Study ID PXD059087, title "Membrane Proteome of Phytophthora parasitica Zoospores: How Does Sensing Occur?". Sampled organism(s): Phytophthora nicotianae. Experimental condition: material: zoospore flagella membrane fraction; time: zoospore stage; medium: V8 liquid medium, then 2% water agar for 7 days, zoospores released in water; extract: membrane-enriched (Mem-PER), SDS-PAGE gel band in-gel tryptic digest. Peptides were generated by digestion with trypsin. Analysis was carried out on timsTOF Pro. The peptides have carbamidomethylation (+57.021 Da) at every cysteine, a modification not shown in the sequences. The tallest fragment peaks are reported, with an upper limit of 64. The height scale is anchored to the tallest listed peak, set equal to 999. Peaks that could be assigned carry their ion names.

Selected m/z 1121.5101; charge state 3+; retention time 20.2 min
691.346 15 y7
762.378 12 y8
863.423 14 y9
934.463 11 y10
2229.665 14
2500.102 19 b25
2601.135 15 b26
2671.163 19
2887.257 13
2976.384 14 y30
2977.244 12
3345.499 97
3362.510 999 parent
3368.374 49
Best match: DAAEPDLDKETANAAADANDQSSQATATDAGTAR 0.60